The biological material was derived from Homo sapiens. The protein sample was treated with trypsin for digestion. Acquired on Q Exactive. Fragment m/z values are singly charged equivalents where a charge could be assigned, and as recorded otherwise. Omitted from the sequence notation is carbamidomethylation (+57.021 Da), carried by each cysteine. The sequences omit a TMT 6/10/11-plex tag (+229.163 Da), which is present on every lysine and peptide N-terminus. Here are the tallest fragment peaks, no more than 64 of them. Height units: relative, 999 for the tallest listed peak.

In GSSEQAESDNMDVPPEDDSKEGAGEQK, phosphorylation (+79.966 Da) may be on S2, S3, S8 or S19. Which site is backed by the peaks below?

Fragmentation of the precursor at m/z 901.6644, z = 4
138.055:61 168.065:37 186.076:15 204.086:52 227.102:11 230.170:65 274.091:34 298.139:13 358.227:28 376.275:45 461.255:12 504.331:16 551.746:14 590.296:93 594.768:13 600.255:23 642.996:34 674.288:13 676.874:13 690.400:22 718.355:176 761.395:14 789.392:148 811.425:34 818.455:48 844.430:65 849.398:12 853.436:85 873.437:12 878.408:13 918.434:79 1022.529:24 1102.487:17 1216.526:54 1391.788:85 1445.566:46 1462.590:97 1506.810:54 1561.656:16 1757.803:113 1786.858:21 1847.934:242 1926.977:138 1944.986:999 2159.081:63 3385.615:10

It is S8, and not S3, that fits b4 at 590.296, b5 at 718.355 and b6 at 789.392. Ion evidence (b4 at 590.296, b5 at 718.355 and b6 at 789.392) fits S8, not S2. Agreement with y9 at 1391.788, y13 at 1847.934 and y14 at 1944.986 is found for S8 but not for S19. So it is S8: GSSEQAES[Phospho]DNMDVPPEDDSKEGAGEQK.

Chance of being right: 99%
What each peak is:
ion	m/z
y1	376.275
y2	504.331
y4	690.400
y6	818.455
y9	1391.788
y10	1506.810
y11^2	811.425
y13	1847.934
y14	1944.986
y15^2	1022.529
y16	2159.081
b3	461.255
b4	590.296
b5	718.355
b6	789.392
b7	918.434
y14-18	1926.977
b9-98	1102.487
b10-98	1216.526
b12-98	1462.590
b13-98	1561.656
a6	761.395
int PE	227.102
intact tag	230.170